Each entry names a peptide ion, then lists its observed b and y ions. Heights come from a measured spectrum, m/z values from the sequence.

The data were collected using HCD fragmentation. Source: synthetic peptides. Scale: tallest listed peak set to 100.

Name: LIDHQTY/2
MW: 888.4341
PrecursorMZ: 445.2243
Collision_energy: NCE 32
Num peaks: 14
182.081 100 y1
227.175 17 b2
240.134 3 b4++
283.129 21 y2
304.164 5 b5++
332.140 2 y5++
342.202 2 b3
411.187 21 y3
479.261 24 b4
548.246 30 y4
607.320 34 b5
663.273 53 y5
708.367 17 b6
776.357 34 y6

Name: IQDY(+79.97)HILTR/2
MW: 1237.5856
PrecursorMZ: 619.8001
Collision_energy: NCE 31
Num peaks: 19
175.119 17 y1
242.150 24 b2
276.167 24 y2
320.200 4 y5++
357.177 11 b3
389.251 44 y3
441.715 16 y6++
499.229 25 y7++
502.335 26 y4
532.744 2 b8++
563.258 35 y8++
600.207 5 b4
639.394 24 y5
737.265 13 b5
850.349 11 b6
882.423 22 y6
963.434 6 b7
997.450 100 y7
1125.509 2 y8

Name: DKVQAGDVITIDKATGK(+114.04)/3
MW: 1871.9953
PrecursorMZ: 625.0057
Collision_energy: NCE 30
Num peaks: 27
244.129 28 b2
261.156 28 y1
300.161 4 b6++
318.177 19 y2
343.198 13 b3
357.674 8 b7++
407.209 6 b8++
419.225 13 y3
423.738 5 y7++
474.261 9 y8++
490.262 12 y4
514.275 17 b10++
530.803 4 y9++
542.293 13 b5
599.315 8 b6
618.357 15 y5
714.342 68 b7
733.384 69 y6
765.910 7 y14++
778.420 4 b15++
813.410 100 b8
815.444 14 y15++
846.468 45 y7
926.494 27 b9
947.516 87 y8
1027.542 15 b10
1060.600 12 y9

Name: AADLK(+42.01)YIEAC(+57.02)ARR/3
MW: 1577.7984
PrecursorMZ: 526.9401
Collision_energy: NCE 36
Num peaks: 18
143.081 25 b2
175.119 17 y1
258.108 31 b3
317.166 13 y5++
371.193 2 b4
381.687 10 y6++
402.257 1 y3
438.229 22 y7++
519.761 99 y8++
562.288 4 y4
604.814 98 y9++
633.325 8 y5
661.356 73 y10++
718.869 100 y11++
754.388 23 y12++
762.368 6 y6
875.452 4 y7
1038.515 5 y8

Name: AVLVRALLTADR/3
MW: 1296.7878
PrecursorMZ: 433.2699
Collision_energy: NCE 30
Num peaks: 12
171.113 8 b2
175.119 9 y1
361.183 3 y3
458.272 3 y8++
462.231 9 y4
507.806 16 y9++
564.348 100 y10++
575.315 6 y5
610.404 2 b6
613.883 6 y11++
723.488 3 b7
759.436 3 y7

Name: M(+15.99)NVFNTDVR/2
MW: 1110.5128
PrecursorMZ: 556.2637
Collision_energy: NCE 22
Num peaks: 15
175.119 5 y1
262.086 44 b2
274.187 9 y2
361.154 65 b3
376.190 2 y6++
389.214 6 y3
490.262 11 y4
508.222 7 b4
604.305 32 y5
622.265 2 b5
723.313 2 b6
751.373 100 y6
838.340 3 b7
850.442 27 y7
964.485 7 y8

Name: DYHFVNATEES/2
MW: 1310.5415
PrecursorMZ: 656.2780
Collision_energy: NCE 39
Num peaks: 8
106.050 25 y1
388.672 2 b6++
416.156 100 b3
563.225 49 b4
662.293 25 b5
776.336 19 b6
847.373 12 b7
948.421 2 b8

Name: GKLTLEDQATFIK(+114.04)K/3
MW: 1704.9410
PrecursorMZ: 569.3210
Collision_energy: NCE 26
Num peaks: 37
147.113 15 y1
186.124 44 b2
251.671 2 y3++
299.208 14 b3
321.695 2 b6++
325.205 14 y4++
375.729 33 y5++
379.208 8 b7++
389.251 54 y2
400.255 15 b4
411.248 8 y6++
443.237 18 b8++
475.277 3 y7++
478.756 19 b9++
502.335 84 y3
513.340 19 b5
529.280 16 b10++
532.790 5 y8++
597.312 3 y9++
602.814 3 b11++
642.382 20 b6
649.403 100 y4
653.854 7 y10++
704.378 8 y11++
750.451 92 y5
757.409 23 b7
760.920 14 y12++
780.425 3 b13++
821.488 36 y6
824.967 2 y13++
885.468 24 b8
956.505 24 b9
1057.552 10 b10
1064.573 3 y8
1193.616 2 y9
1204.621 3 b11
1317.705 1 b12

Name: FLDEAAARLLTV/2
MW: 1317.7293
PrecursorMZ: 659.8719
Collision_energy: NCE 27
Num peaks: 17
219.134 47 y2
261.160 32 b2
376.187 15 b3
437.725 15 b8++
494.267 9 b9++
505.229 9 b4
550.809 10 b10++
576.266 6 b5
601.403 8 y5
672.440 22 y6
743.477 42 y7
814.515 38 y8
874.442 6 b8
943.557 18 y9
987.526 16 b9
1058.584 100 y10
1100.610 49 b10